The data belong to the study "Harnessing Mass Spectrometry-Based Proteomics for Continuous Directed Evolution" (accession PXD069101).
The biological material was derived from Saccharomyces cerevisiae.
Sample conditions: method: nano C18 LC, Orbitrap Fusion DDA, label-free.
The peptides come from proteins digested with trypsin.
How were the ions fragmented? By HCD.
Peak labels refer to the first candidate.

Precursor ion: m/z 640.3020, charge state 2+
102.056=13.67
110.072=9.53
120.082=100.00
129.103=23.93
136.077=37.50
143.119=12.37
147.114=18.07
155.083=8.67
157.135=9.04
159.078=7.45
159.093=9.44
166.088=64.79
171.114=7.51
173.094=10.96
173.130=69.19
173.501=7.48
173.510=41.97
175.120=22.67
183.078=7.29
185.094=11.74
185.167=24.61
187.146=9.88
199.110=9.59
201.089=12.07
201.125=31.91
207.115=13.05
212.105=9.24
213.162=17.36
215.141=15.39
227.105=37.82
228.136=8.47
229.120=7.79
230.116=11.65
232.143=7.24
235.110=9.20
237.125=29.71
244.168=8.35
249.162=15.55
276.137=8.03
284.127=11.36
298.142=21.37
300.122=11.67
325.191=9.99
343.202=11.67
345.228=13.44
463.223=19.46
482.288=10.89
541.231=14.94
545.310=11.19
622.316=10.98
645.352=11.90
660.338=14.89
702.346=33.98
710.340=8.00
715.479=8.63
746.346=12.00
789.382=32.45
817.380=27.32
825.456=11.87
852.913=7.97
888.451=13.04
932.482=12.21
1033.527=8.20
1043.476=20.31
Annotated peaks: 166.088 -> y1 +F, 237.125 -> y2 +A, 463.223 -> y4 +PE, 746.346 -> b7, 817.380 -> b8 +A, 1043.476 -> b10 +PE, 249.162 -> a2, 789.382 -> a8, 284.127 -> int(GPE), 298.142 -> int(EAP), 102.056 -> imm(E), 120.082 -> imm(F), 136.077 -> imm(Y)
Interpretation: YIGPEGEAPEAF
Probability: 0.65
Could also be: -